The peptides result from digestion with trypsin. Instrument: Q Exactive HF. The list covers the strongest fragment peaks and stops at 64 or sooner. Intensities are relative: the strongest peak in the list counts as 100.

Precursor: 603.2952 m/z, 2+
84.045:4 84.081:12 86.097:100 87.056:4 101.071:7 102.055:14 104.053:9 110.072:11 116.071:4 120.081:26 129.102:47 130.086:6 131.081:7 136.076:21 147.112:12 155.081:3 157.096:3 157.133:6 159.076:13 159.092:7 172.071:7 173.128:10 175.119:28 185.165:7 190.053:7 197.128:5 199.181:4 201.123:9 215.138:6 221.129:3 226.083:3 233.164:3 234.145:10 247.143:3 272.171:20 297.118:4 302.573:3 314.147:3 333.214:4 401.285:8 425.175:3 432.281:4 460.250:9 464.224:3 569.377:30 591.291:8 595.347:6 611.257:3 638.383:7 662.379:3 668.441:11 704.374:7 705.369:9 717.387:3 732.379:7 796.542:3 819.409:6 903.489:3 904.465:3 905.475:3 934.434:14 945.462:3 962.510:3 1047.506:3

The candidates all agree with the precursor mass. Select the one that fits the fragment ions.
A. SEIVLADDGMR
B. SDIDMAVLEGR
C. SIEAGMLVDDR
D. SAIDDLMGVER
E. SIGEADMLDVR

SAIDDLMGVER, option D. Matched b and y fragment ions: 2 for A, 1 for B, 2 for C, 8 for D and 3 for E.

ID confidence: 99%
Peak identities:
immonium L/I	86.097
y1	175.119
y8	934.434
immonium E	102.055
b2	159.076
immonium M	104.053
y4	460.250
y5	591.291
y6	704.374
a2	131.081
y7	819.409
immonium E-H2O	84.045
y9	1047.506